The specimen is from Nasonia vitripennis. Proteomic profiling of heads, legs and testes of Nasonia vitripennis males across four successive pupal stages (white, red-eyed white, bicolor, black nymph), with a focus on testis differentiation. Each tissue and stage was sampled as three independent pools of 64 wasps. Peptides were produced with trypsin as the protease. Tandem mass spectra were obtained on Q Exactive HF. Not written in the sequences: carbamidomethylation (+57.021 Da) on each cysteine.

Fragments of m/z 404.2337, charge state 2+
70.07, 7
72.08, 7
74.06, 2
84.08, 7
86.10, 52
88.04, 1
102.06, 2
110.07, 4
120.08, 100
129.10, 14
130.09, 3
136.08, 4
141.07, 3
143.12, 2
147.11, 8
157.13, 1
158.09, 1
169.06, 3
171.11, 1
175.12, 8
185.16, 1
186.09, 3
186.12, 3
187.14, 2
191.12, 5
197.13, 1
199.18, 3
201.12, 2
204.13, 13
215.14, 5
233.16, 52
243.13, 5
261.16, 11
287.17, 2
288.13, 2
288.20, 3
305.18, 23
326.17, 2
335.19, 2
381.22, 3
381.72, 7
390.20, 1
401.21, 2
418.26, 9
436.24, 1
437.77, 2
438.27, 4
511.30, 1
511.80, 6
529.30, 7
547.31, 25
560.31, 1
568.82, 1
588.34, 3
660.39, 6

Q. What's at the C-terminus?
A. That is lysine (K).

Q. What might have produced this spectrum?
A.
1. FLEITGK: confident

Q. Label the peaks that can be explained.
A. imm. T (74.06), imm. K-NH3 (84.08), imm. L/I (86.10), imm. E (102.06), imm. F (120.08), y1-H2O (129.10), y1-NH3 (130.09), y1 (147.11), y2-H2O (186.12), internal IT-CO (187.14), internal IT-H2O (197.13), y4-NH3++ (201.12), y2 (204.13), internal IT (215.14), a2 (233.16), internal LE (243.13), b2 (261.16), y3-H2O (287.17), y3 (305.18), b3 (390.20), y4 (418.26), y5-H2O (529.30), y5 (547.31), y6 (660.39)

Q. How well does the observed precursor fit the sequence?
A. Theory gives m/z 404.2342; the error is then -1.2 ppm.

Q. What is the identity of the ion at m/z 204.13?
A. m/z 204.13 = y2; the last 2 residues (GK), charge 1+.

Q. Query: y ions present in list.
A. y1, y2, y3, y4, y5 and y6.